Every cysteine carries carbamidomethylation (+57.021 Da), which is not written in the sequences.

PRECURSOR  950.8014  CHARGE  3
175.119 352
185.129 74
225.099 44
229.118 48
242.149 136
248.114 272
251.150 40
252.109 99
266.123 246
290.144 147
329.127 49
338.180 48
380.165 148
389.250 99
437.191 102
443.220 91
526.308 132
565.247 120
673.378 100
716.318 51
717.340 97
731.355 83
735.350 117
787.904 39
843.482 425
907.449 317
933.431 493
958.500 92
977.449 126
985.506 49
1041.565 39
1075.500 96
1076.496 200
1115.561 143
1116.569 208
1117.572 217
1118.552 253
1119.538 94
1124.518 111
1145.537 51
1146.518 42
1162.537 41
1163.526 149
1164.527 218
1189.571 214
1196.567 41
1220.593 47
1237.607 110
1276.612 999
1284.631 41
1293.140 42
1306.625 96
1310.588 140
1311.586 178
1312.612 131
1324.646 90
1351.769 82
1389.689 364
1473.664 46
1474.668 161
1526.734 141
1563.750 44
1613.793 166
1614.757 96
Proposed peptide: GAHNGQGLGNAFLSHISACDGIFHLTR
Reliability: very high, 99%
Mods: only the fixed ones; Monoisotopic mass: 2849.3780 Da; Bond coverage: 19 of 26; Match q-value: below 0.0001; Protein match: Obg-like ATPase 1 (OLA1, Q9NTK5); Measured neutral mass: 2849.382 Da
Peaks accounted for: y1 = 175.119, SH internal = 225.099, b3-H2O = 248.114, HI internal = 251.150, HN internal = 252.109, b3 = 266.123, LSH internal = 338.180, b4 = 380.165, y3 = 389.250, b5 = 437.191, y4 = 526.308, b6 = 565.247, y5 = 673.378, b8-H2O = 717.340, b15^2 = 731.355, b8 = 735.350, b16^2 = 787.904, y7 = 843.482, y8 = 958.500, b11 = 977.449, y9 = 1118.552, b12 = 1124.518, y10 = 1189.571, b13-NH3 = 1220.593, b13 = 1237.607, y11 = 1276.612, y24-NH3^2 = 1284.631, y24^2 = 1293.140, b14-H2O = 1306.625, b14 = 1324.646, y12 = 1389.689, y13 = 1526.734, y14 = 1613.793

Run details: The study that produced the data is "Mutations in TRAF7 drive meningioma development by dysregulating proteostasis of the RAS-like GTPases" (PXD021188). The sample was sourced from Homo sapiens. Sample conditions: material: primary meningeal cells; extract: tryptic digest, total proteome. The proteins underwent trypsin digestion. Analysis was carried out on Q Exactive HF.